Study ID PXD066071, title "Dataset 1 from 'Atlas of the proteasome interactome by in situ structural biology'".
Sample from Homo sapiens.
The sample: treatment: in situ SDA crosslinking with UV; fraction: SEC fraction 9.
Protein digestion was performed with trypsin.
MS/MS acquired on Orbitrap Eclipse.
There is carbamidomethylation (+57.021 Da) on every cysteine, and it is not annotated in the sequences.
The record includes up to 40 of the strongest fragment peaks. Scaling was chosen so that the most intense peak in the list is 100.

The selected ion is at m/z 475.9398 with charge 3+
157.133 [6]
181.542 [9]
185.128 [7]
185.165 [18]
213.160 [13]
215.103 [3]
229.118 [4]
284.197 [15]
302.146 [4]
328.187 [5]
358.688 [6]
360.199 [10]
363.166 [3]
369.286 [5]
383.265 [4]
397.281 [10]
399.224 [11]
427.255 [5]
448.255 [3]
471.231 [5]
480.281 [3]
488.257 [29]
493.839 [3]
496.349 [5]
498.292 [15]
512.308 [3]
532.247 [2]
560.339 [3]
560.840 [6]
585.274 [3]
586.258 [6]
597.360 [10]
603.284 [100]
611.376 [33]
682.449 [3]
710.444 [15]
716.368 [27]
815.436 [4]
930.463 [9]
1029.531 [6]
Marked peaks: {"y3": 360.199, "y4": 488.257, "y5": 603.284, "y5++": 302.146, "y6": 716.368, "y6++": 358.688, "y7": 815.436, "y8": 930.463, "y9": 1029.531, "b2": 213.160, "b3": 284.197, "b4": 397.281, "b5": 496.349, "b6": 611.376, "b7": 710.444, "y4-NH3": 471.231, "y5-H2O": 585.274, "y5-NH3": 586.258, "a2": 185.165, "a4": 369.286, "a7": 682.449, "internal AI-CO": 157.133, "internal AI": 185.128, "internal VD": 215.103, "internal ID": 229.118, "internal IVD": 328.187, "internal VAIV": 383.265, "internal AIVD": 399.224, "internal IVDV": 427.255}
Peptide call: LVAIVDVIDQNRA
Probability: 99%
Alternatives: n/a
Modified residues: none
Formula: C62H108N18O20
Monoisotopic mass: 1424.7987 Da
Intensity explained: 86%
Source protein: Large ribosomal subunit protein eL14 (RPL14, P50914)
Location: 24-36
Neutral mass: 1424.798 Da
Cleavage: one end was not made by the enzyme
Stretches of unproven order: L1-V2, N11-A13